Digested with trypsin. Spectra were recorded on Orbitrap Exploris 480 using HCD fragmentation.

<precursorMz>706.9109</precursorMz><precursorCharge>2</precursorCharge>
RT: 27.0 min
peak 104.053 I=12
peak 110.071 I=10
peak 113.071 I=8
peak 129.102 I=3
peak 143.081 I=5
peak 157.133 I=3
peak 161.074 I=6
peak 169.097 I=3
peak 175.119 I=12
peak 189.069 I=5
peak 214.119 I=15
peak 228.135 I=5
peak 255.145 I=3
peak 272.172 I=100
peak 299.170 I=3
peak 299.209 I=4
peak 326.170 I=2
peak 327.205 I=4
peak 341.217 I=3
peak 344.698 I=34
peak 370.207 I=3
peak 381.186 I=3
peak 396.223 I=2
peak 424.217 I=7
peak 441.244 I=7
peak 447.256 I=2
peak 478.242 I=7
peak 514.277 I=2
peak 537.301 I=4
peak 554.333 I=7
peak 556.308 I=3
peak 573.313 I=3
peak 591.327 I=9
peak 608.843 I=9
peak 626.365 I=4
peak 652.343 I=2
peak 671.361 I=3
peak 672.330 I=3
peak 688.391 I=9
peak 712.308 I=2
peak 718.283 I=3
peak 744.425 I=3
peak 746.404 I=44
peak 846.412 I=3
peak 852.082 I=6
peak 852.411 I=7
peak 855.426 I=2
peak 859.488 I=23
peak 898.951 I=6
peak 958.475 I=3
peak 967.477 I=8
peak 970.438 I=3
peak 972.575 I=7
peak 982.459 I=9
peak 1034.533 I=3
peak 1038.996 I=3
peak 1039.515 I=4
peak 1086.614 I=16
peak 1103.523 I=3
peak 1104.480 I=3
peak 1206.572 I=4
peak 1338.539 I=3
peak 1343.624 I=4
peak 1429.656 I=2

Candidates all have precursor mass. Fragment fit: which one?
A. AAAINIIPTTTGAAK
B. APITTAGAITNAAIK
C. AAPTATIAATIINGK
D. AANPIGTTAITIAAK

(A)

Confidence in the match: very strong, 99%
Fragment ions: {"447.256": "y5", "746.404": "y8", "859.488": "y9", "972.575": "y10", "1086.614": "y11", "143.081": "b2", "214.119": "b3", "327.205": "b4", "441.244": "b5", "554.333": "b6", "129.102": "y1-H2O", "424.217": "b5-NH3", "537.301": "b6-NH3", "299.209": "a4", "299.170": "internal AIN", "341.217": "internal INI", "370.207": "internal AAIN"}